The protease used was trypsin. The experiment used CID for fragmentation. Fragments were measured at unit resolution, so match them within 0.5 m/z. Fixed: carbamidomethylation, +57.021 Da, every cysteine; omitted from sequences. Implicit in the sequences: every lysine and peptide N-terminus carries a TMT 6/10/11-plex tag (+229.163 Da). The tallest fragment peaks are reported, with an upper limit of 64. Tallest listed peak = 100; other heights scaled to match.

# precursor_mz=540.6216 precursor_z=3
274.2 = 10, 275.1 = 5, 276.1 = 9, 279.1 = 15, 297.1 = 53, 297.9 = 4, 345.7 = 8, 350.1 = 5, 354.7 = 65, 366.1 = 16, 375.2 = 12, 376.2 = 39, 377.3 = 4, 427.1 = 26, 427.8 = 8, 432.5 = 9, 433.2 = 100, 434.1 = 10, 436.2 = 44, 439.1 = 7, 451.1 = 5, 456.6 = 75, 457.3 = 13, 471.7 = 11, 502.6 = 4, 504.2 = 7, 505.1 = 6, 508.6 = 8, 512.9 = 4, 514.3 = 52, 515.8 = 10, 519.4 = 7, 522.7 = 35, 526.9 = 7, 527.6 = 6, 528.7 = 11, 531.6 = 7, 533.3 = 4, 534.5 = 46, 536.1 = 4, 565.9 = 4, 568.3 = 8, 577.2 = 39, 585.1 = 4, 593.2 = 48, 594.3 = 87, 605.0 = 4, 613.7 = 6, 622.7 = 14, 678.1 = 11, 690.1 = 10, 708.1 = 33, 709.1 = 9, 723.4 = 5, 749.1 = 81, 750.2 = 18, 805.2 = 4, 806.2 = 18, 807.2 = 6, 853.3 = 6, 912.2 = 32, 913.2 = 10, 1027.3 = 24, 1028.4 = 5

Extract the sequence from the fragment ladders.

The neutral mass is 1618.843 Da for the 3+ precursor at m/z 540.6216.

y series, reading in from the C-terminus, initial value water plus a proton (19.018):
y1 376.2: +357.2 = K(+229.16)
y2 433.2: +57.0 = G
y3 593.2: +160.0 = C(+57.02)
y4 708.1: +114.9 = D
From the final y ion to the whole peptide (MH+): 911.8 = an unassigned stretch

b series, read from the N-terminus, starting from a proton (1.007):
b(n) 577.2: +576.2 = an unassigned stretch
b(n) 678.1: +100.9 = T
b(n) 749.1: +71.0 = A
b(n) 912.2: +163.1 = Y
b(n) 1027.3: +115.1 = D
MH+ - H2O - last b ion: 574.5 = an unassigned stretch

Result: {576.2}TAYDCGK, incomplete where a mass is shown.

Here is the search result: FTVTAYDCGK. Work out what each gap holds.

576.2: (tmt)-FTV, 576.347 by calculation
Its calculated mass is 1618.843 Da, and the precursor gives 1618.843.

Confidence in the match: very high, 99%
Fragment assignments: 376.2 y1, 433.2 y2, 593.2 y3, 297.1 y3^2, 708.1 y4, 354.7 y4^2, 436.2 y5^2, 471.7 y6^2, 522.7 y7^2, 577.2 b3, 678.1 b4, 749.1 b5, 375.2 b5^2, 912.2 b6, 456.6 b6^2, 1027.3 b7, 514.3 b7^2, 594.3 b8^2, 690.1 y4-H2O, 427.1 y5-H2O^2, 366.1 b5-H2O^2, 585.1 b8-H2O^2, 622.7 b9^2 or y9^2, 534.5 precursor-H2O^3, 377.3 y1 iso1, 434.1 y2 iso1, 709.1 y4 iso1, 750.2 b5 iso1, 913.2 b6 iso1, 1028.4 b7 iso1